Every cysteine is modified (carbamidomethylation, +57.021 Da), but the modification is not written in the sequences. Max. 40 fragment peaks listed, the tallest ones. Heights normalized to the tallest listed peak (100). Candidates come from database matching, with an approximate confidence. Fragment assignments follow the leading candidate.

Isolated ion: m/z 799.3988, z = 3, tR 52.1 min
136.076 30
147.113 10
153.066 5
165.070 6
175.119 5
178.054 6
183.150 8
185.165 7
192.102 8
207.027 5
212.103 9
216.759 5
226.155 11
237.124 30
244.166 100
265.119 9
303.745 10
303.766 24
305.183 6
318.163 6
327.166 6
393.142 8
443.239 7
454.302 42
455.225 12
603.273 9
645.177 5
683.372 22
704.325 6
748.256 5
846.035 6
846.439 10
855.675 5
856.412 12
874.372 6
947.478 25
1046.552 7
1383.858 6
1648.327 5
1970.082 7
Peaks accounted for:
147.113 → y1
244.166 → y2
454.302 → y4
683.372 → y7
846.439 → y8
947.478 → y9
1046.552 → y10
265.119 → b2
226.155 → y2-H2O
237.124 → a2
327.166 → int PTQ
393.142 → int YGGD
455.225 → int PTQQ
136.076 → imm(Y)
Hits:
1) YTPTQQGSM(+15.99)QVLVTYGGDPIPK, probability 0.90
PTMs: oxidation on M9 | Share of listed intensity explained: 63% | Backbone bonds with an ion: 8 of 21 | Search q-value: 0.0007 | Source protein: Filamin B (FLNB, A0A5F5PVA4) | Taxon: Equus caballus | Precursor neutral mass: 2395.175 Da

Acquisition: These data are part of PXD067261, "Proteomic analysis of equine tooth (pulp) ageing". Organism of origin: Equus caballus. Label-free proteomics of horse cheek tooth dental pulp to characterise protein changes with ageing and dental disease. Teeth came from mature adult, old healthy and diseased (apical infection) horses, with old healthy teeth as age-matched controls for disease. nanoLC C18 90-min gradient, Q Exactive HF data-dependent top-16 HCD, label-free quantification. Digestion enzyme: trypsin. Instrument | Q Exactive HF.